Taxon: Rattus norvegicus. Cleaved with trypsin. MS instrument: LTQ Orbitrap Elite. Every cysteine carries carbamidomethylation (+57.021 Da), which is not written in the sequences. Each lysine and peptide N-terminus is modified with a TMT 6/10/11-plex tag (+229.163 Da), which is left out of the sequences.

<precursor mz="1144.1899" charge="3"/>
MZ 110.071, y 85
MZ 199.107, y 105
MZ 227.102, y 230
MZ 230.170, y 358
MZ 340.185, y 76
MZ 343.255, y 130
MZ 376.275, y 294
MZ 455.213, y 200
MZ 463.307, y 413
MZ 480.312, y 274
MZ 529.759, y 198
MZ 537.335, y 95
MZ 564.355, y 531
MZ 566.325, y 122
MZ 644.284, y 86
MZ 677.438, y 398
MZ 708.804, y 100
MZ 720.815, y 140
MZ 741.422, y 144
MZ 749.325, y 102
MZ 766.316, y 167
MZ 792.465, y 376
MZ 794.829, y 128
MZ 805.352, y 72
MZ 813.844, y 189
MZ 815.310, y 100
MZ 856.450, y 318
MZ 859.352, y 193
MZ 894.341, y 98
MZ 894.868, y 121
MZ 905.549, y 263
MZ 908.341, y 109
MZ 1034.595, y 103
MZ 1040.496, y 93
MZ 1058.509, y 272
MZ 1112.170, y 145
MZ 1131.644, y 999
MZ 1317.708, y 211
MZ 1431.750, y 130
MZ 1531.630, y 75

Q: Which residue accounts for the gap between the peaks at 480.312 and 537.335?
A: gap=57.023; residue=glycine (G); residue mass=57.021

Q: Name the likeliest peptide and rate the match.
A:
1. LHGGFDSDCS[Phospho]EDGEALNGEPELDLTSK (prob. 0.99)

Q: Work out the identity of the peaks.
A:
376.275	y1
463.307	y2
564.355	y3
677.438	y4
792.465	y5
905.549	y6
1034.595	y7
1131.644	y8
566.325	y8²⁺
1317.708	y10
1431.750	y11
343.255	b1
480.312	b2
537.335	b3
741.422	b5
856.450	b6
1058.509	b8
529.759	b8²⁺
815.310	b12²⁺
908.341	b14²⁺
1040.496	b8-H2O
644.284	b10-H3PO4²⁺
708.804	b11-H3PO4²⁺
1531.630	b12-H3PO4
766.316	b12-H3PO4²⁺
794.829	b13-H3PO4²⁺
859.352	b14-H3PO4²⁺
894.868	b15-H3PO4²⁺
199.107	int EP-CO
227.102	int EP
340.185	int PEL
455.213	int PELD
110.071	imm H
230.170	tag ion